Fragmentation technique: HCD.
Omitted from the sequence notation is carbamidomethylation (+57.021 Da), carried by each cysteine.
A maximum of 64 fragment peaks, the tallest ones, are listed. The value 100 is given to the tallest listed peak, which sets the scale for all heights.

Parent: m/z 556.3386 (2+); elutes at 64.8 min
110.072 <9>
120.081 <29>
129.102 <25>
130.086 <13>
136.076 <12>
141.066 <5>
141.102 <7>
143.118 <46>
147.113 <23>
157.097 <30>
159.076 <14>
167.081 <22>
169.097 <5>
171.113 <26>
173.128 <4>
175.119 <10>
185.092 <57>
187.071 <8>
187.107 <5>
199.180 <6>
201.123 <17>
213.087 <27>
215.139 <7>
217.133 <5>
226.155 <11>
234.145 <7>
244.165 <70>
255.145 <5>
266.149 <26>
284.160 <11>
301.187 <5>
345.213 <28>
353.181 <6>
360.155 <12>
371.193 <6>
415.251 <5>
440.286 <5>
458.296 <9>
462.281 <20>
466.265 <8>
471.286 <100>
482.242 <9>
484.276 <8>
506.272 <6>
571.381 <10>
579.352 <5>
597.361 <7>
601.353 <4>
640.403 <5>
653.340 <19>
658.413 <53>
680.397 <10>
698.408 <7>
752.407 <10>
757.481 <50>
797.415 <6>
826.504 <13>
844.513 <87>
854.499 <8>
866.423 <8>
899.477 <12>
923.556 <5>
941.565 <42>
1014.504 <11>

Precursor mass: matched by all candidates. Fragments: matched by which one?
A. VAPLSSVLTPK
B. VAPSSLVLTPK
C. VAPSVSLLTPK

C - VAPSVSLLTPK. b and y ions matched: 8 for A, 9 for B and 11 for C.

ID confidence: very high
Identified fragments: 129.102 is y1-H2O, 130.086 is y1-NH3, 141.102 is internal-AP-CO, 143.118 is a2, 147.113 is y1, 157.097 is internal-PS-CO, 167.081 is internal-PS-H2O, 169.097 is internal-AP, 171.113 is b2, 173.128 is internal-SL-CO, 185.092 is internal-PS, 187.107 is internal-SV, 201.123 is internal-SL, 215.139 is internal-LT, 226.155 is y2-H2O, 244.165 is y2, 266.149 is internal-PSV-H2O, 284.160 is internal-PSV, 345.213 is y3, 371.193 is internal-PSVS, 415.251 is internal-SLLT, 440.286 is y4-H2O, 458.296 is y4, 462.281 is y9-H2O 2+, 471.286 is y9 2+, 484.276 is internal-PSVSL, 571.381 is y5, 597.361 is internal-PSVSLL, 640.403 is y6-H2O, 658.413 is y6, 757.481 is y7, 826.504 is y8-H2O, 844.513 is y8, 923.556 is y9-H2O, 941.565 is y9